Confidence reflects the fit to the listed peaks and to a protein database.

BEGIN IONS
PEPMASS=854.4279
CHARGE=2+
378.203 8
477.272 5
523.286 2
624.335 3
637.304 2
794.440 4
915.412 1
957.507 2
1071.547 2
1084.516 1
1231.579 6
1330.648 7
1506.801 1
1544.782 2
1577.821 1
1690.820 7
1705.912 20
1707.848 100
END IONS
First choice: YK[+86.0368]VC[+57.0215]NYGLTFTQK 90%
Mass error: +4.4 ppm | Share of listed intensity explained: 82% | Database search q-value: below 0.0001 | Protein's organism: Mus musculus | Observed mass: 1706.841 Da
Ions assigned:
ion	m/z
y4	523.29
y5	624.34
y7	794.44
y8	957.51
y9	1071.55
y10	1231.58
y11	1330.65
y12	1544.78
b2	378.20
b3	477.27
b4	637.30
b8	1084.52
prec	1707.85

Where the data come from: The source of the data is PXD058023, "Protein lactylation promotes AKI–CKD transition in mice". Sample from Mus musculus. Conditions of this sample: material: kidney. Digestion of the proteins employed trypsin. Spectrometer: timsTOF Pro. Charge deconvolution was applied to those fragments whose charge was readable.